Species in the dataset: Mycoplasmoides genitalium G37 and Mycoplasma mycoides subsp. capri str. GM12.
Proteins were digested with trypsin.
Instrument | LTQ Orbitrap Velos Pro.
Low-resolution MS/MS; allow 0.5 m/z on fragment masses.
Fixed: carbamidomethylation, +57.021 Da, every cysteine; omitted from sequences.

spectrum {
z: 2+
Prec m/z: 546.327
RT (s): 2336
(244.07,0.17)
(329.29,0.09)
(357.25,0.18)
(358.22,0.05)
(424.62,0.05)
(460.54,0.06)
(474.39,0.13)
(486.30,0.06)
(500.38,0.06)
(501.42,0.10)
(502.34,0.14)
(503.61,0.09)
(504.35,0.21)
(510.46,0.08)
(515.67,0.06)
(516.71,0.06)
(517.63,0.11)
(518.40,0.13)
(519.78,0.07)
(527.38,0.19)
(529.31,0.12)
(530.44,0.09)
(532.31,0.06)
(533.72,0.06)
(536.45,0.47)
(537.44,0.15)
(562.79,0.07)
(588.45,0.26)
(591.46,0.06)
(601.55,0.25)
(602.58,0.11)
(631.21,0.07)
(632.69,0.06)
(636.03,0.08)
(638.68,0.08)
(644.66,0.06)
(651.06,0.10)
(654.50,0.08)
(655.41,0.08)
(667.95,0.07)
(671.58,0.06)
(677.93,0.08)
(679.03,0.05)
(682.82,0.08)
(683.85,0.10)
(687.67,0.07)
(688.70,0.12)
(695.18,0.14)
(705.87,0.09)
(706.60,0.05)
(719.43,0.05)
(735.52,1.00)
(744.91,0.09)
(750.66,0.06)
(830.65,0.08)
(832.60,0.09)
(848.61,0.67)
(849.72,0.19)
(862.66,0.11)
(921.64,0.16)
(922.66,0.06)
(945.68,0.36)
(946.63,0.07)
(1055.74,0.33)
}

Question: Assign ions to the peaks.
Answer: y4+ = 501.42; y5+ +S = 588.45; y6+ +F = 735.52; y7+ +I = 848.61; y8++ +V = 474.39; b3+ +SGV = 244.07; b4+ +I = 357.25; b5+ +F = 504.35; b6+ +S = 591.46; b7+ +Q = 719.43; b8+ +I = 832.60; b9+ +I = 945.68; b5-H2O+ = 486.30; a4+ = 329.29; b4+ iso1 = 358.22; y7+ iso1 = 849.72; b9+ iso1 = 946.63

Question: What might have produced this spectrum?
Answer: SGVIFSQIIK
Probability correct: 99%

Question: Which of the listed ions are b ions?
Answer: b3, b4, b5, b6, b7, b8 and b9.